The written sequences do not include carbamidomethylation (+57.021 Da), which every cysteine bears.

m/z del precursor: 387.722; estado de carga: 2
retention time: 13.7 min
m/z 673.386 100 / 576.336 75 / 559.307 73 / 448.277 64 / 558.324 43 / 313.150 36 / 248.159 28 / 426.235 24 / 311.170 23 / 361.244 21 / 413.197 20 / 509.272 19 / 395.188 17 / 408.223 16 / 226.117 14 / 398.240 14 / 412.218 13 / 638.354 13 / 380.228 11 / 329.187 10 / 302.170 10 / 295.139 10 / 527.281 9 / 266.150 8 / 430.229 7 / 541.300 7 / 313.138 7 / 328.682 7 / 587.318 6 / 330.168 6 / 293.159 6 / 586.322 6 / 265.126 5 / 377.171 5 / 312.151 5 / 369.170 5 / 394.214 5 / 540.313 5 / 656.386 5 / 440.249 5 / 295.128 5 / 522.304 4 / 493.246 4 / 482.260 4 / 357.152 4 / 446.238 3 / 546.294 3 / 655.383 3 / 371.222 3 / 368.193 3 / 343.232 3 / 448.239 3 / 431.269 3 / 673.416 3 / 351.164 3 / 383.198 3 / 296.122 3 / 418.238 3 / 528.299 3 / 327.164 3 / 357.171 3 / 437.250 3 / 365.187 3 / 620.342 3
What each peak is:
248.159 → y2+
361.244 → y3+
448.277 → y4+
576.336 → y5+
673.386 → y6+
327.164 → b3+
527.281 → b5+
343.232 → y3-H2O+
558.324 → y5-H2O+
559.307 → y5-NH3+
655.383 → y6-H2O+
328.682 → y6-NH3++
509.272 → b5-H2O+
226.117 → int. PQ
295.139 → int. PQS-H2O
302.170 → int. SLT
313.150 → int. PQS
426.235 → int. PQSL
430.229 → int. QSLT
Peptide: TPQSLTK
Confidence in the match: 98%
Mods: none; Theoretical neutral mass: 773.4283 Da; Intensity explained: 65%; Bond coverage: 5 of 6; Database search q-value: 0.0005; Species: Caulobacter vibrioides; Precursor neutral mass: 773.429 Da

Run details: This sample is of Caulobacter vibrioides NA1000 origin. Peptides were generated by digestion with trypsin. Instrument of acquisition: timsTOF Pro.